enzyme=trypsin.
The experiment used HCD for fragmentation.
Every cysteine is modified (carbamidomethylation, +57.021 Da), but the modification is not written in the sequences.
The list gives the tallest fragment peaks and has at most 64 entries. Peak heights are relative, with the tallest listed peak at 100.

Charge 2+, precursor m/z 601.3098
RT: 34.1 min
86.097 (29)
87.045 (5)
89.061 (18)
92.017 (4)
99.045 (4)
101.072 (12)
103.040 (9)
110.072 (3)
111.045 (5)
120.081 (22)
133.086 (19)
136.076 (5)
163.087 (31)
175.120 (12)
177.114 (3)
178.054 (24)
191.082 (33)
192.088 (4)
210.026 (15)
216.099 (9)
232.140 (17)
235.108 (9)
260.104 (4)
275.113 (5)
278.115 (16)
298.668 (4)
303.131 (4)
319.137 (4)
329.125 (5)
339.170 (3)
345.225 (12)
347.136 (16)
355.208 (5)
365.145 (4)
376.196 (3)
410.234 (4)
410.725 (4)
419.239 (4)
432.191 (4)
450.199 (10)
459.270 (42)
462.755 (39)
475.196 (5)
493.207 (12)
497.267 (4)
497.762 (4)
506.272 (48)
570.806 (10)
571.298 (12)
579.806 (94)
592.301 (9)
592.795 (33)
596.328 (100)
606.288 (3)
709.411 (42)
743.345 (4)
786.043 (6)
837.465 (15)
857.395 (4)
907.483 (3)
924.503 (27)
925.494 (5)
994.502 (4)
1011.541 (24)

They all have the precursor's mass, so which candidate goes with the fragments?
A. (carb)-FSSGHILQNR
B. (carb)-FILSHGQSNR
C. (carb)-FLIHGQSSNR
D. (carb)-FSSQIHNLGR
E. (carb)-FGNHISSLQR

(carb)-FSSQIHNLGR, option D.

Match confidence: 0.90
Ion assignments:
| m/z | ion |
|---|---|
| 175.12 | y1 |
| 232.14 | y2 |
| 345.23 | y3 |
| 459.27 | y4 |
| 596.33 | y5 |
| 298.67 | y5 2+ |
| 709.41 | y6 |
| 355.21 | y6 2+ |
| 837.47 | y7 |
| 419.24 | y7 2+ |
| 924.50 | y8 |
| 462.76 | y8 2+ |
| 1011.54 | y9 |
| 506.27 | y9 2+ |
| 191.08 | b1 |
| 278.12 | b2 |
| 365.15 | b3 |
| 493.21 | b4 |
| 606.29 | b5 |
| 743.35 | b6 |
| 857.40 | b7 |
| 410.73 | y7-NH3 2+ |
| 907.48 | y8-NH3 |
| 994.50 | y9-NH3 |
| 497.27 | y9-H2O 2+ |
| 497.76 | y9-NH3 2+ |
| 260.10 | b2-H2O |
| 347.14 | b3-H2O |
| 475.20 | b4-H2O |
| 163.09 | a1 |
| 592.30 | precursor-H2O 2+ |
| 592.80 | precursor-NH3 2+ |
| 216.10 | internal-SQ |
| 303.13 | internal-SSQ |
| 86.10 | Imm-L/I |
| 101.07 | Imm-Q |
| 110.07 | Imm-H |
| 120.08 | Imm-F |